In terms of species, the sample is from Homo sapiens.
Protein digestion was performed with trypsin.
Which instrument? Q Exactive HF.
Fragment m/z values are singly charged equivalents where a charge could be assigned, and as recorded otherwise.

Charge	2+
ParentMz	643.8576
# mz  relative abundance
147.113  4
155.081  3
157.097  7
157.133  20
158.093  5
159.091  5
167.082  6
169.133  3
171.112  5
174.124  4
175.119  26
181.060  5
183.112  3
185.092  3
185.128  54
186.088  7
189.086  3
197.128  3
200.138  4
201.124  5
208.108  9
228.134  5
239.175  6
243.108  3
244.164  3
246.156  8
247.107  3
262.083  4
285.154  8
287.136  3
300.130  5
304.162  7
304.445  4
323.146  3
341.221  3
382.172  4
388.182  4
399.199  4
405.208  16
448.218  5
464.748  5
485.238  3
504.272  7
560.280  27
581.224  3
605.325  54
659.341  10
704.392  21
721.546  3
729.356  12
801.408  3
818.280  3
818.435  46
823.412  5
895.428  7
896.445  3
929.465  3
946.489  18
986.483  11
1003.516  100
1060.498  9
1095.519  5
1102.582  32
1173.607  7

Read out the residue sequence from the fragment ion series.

The neutral mass is 1285.701 Da for the 2+ precursor at m/z 643.8576.

y series, read from the C-terminus, starting from water plus a proton (19.018):
y1 175.119: +156.101 = R
y2 304.162: +129.043 = E
y3 405.208: +101.046 = T
y4 504.272: +99.064 = V
y5 605.325: +101.053 = T
y6 704.392: +99.067 = V
y7 818.435: +114.043 = N
y8 946.489: +128.054 = Q
y9 1003.516: +57.027 = G
y10 1102.582: +99.066 = V
Last y ion to whole peptide (MH+): 184.13 = maybe A + L/I; order not shown

The b-ion series, read from the N-terminus, with a start of 1.007 (one proton):
b2 185.128: +184.121 = maybe A + L/I; order not shown
b? 341.221: +156.093 = maybe R, or G + V; order not shown

What the steps support is <184.121>VGQNVTVTER; they leave the rest open.

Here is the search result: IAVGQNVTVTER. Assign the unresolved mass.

- IA: calculated 184.121, observed 184.121
The peptide's calculated mass is 1285.699 Da.

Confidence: 99%
Peak assignments: 157.097 int VG, 157.133 a2, 158.093 y1-NH3, 171.112 int AV, 175.119 y1, 183.112 int VT-H2O, 185.128 b2, 186.088 int GQ, 201.124 int VT, 228.134 int AVG, 243.108 int QN, 285.154 int VGQ, 287.136 y2-NH3, 300.130 int GQN, 304.162 y2, 341.221 b4, 388.182 y3-NH3, 399.199 int VGQN, 405.208 y3, 464.748 y8-H2O(2+), 504.272 y4, 605.325 y5, 704.392 y6, 801.408 y7-NH3, 818.435 y7, 929.465 y8-NH3, 946.489 y8, 986.483 y9-NH3, 1003.516 y9, 1102.582 y10